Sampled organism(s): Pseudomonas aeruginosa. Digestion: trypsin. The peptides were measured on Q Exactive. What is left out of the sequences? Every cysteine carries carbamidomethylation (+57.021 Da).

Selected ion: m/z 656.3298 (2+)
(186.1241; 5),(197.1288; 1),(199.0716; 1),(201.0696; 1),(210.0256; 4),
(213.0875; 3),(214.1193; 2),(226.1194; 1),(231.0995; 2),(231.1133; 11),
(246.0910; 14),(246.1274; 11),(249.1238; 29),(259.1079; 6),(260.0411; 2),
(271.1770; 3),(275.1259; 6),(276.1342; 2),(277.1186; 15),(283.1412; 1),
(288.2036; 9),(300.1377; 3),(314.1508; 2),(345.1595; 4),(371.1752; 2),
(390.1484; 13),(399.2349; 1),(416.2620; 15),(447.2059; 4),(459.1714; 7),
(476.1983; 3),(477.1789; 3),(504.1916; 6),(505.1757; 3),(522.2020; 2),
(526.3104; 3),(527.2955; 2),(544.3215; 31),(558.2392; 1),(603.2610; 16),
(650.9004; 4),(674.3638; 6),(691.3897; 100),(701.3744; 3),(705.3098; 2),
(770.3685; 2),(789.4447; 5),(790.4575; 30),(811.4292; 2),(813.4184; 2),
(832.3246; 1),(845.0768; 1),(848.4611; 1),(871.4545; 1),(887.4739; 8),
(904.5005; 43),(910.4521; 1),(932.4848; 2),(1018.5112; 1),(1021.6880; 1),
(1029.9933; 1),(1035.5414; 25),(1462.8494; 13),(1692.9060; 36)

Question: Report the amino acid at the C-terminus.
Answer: Arginine, i.e. R.

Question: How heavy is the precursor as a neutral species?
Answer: Evaluating 2 × (m/z − 1.00728) gives 1310.645 Da.

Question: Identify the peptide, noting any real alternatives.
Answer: EFMNVFQQLR - confident

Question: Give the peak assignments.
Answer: 186.1241 = int(NV-CO), 214.1193 = int(NV), 246.0910 = int(MN), 249.1238 = a2, 259.1079 = b2-H2O, 271.1770 = y2-NH3, 276.1342 = int(FQ), 277.1186 = b2, 288.2036 = y2, 345.1595 = int(MNV), 390.1484 = b3-H2O, 399.2349 = y3-NH3, 416.2620 = y3, 504.1916 = b4-H2O, 505.1757 = b4-NH3, 522.2020 = b4, 526.3104 = y4-H2O, 527.2955 = y4-NH3, 544.3215 = y4, 603.2610 = b5-H2O, 674.3638 = y5-NH3, 691.3897 = y5, 790.4575 = y6, 887.4739 = y7-NH3, 904.5005 = y7, 1018.5112 = y8-NH3, 1035.5414 = y8

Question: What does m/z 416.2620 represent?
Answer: m/z 416.2620 represents y3, namely the last 3 residues (QLR), charge 1+.

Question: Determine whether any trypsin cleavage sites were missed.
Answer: No.

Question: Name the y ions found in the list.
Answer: y2, y3, y4, y5, y6, y7 and y8.